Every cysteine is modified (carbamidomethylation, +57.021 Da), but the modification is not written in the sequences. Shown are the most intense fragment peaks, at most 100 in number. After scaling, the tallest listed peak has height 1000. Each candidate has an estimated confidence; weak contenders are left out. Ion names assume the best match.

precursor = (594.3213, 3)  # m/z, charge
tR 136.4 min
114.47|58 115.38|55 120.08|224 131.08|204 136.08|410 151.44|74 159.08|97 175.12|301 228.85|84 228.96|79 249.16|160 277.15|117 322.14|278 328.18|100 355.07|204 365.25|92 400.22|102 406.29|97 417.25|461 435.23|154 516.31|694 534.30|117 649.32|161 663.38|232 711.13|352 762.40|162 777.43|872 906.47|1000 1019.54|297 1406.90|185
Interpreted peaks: y_7 = 906.47, y_6 = 777.43, y_4 = 516.31, y_3 = 417.25, imm(Y) = 136.08, y_1 = 175.12, y_8 = 1019.54, b_3 = 322.14, y_5 = 663.38, imm(F) = 120.08, a_2 = 131.08, b_7 = 762.40, b_6 = 649.32, int(YL-28) = 249.16, b_4 = 435.23, int(YL) = 277.15, b_2 = 159.08
Best match: SAYLVDLLENFVLER - 99%
PTMs: none | Formula: C82H129N19O25 | Precursor error: +0.8 ppm | Explained intensity: 78% | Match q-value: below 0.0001 | Source protein: ATP-dependent helicase/deoxyribonuclease subunit B (addB, Q99VC4) | Protein positions: 406-420 | Organism: Staphylococcus aureus | Observed mass: 1779.942 Da | Residues whose order the peaks leave open: S1-A2, V5-D6, L13-E14

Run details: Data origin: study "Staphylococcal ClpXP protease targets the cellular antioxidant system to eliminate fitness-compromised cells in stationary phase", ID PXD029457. The analysed material came from Staphylococcus aureus. Enzyme used for proteolysis: trypsin. Instrument used: Orbitrap Fusion Lumos.